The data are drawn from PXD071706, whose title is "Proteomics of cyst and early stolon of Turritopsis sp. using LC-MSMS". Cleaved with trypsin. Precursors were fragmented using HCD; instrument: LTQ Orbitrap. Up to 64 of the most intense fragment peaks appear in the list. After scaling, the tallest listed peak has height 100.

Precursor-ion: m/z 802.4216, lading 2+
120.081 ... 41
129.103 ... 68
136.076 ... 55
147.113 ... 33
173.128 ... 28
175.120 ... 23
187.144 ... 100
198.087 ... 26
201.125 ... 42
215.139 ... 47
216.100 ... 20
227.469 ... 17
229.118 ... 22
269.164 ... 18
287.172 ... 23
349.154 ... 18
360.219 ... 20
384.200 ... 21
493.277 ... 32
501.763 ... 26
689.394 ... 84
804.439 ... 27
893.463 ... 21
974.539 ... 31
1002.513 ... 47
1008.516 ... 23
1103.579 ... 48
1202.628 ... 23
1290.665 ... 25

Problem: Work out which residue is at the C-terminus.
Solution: Lysine, K.

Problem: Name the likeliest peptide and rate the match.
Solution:
  GTGVSVEAVDPVFQAK, very strong

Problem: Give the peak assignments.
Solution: imm F at 120.08; y1-H2O at 129.10; y1 at 147.11; b3-H2O at 198.09; y2-NH3 at 201.13; b3 at 216.10; int VE at 229.12; y4 at 493.28; y6 at 689.39; y7 at 804.44; y9 at 974.54; y10 at 1103.58; y11 at 1202.63